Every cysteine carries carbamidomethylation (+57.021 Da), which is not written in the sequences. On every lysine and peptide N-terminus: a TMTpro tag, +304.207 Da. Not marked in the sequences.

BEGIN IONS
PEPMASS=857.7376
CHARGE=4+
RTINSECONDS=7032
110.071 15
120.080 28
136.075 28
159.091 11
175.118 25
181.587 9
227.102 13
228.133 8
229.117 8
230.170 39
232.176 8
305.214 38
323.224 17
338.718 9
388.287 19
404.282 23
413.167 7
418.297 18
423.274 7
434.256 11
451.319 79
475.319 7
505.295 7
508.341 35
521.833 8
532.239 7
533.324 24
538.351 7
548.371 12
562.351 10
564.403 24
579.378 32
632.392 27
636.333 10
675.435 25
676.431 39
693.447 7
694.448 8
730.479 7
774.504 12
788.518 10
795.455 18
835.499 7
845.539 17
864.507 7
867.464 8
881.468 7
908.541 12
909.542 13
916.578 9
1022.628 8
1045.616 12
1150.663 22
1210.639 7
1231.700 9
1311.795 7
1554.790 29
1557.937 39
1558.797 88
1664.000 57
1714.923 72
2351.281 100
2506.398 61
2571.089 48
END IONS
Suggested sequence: LGSLVAAEWKPEEGFVELTSPAGK
Confidence: almost certain
Mods: only the fixed ones; Intensity explained: 33%; Protein: tRNA-splicing endonuclease subunit Sen54 (Tsen54, Q8C2A2); Species: Mus musculus; Neutral mass: 3426.921 Da; Order taken from the database: P11-L18, T19-S20
Identified fragments: y1 at 451.319; b10 at 1664.000; y4 at 676.431; cleaved tag at 305.214; y2 at 508.341; y3 at 579.378; immonium F at 120.080; b4 at 675.435; b1 at 418.297; b6 at 845.539; b8 at 1045.616; b5 at 774.504; immonium W at 159.091; b3 at 562.351; b7 at 916.578; y4²⁺ at 338.718; b9 at 1231.700; b2 at 475.319; y6 at 864.507; internal-PEEG at 413.167

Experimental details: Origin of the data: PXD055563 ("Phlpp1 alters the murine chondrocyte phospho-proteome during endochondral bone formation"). Organism: Mus musculus. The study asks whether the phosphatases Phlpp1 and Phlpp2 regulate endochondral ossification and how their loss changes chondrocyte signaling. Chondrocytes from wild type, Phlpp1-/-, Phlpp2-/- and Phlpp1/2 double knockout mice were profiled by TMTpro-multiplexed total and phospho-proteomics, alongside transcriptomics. Sample conditions: material: chondrocytes; extract: total protein (unenriched); fraction: 12. Protein digestion was performed with trypsin. Run on Orbitrap Fusion Lumos.